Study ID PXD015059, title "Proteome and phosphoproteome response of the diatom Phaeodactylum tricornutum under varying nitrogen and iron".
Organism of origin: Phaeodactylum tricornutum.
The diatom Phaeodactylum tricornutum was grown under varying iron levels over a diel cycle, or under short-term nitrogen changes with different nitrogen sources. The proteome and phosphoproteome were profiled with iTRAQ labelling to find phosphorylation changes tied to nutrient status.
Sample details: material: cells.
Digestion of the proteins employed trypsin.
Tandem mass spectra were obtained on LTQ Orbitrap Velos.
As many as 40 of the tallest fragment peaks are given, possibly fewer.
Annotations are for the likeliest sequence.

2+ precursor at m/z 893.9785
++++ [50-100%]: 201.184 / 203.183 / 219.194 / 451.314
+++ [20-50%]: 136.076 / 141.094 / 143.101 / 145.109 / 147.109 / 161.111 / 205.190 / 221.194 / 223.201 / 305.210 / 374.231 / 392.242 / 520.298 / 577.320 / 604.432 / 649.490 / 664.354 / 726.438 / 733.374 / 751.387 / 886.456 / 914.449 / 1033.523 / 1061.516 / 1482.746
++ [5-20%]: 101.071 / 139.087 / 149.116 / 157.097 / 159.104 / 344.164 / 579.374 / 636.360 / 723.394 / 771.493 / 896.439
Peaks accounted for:
m/z 451.314: y1
m/z 579.374: y2
m/z 726.438: y3
m/z 392.242: b1
m/z 520.298: b2
m/z 577.320: b3
m/z 664.354: b4
m/z 751.387: b5
m/z 914.449: b6
m/z 1061.516: b7
m/z 733.374: b5-18
m/z 896.439: b6-18
m/z 636.360: a4
m/z 723.394: a5
m/z 886.456: a6
m/z 1033.523: a7
m/z 101.071: immonium Q
m/z 136.076: immonium Y
m/z 305.210: cleaved tag
Top candidate: (itraq8)-SQGSSYFFQK(itraq8) (confidence 99%)
Modified residues: an iTRAQ 8-plex tag on the N-terminus and an iTRAQ 8-plex tag on K10; Molecular formula: C68[13C]14H123N19[15N]2O23; Calculated monoisotopic mass: 1785.9511 Da; Intensity explained: 46%; Bond coverage: 9 of 9; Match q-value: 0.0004; Protein: KOW domain-containing protein (PHATRDRAFT_17846, B7FQQ4); Location: 133-142; Organism: Phaeodactylum tricornutum; Observed mass: 1785.942 Da; Order not fixed by the main ion series: none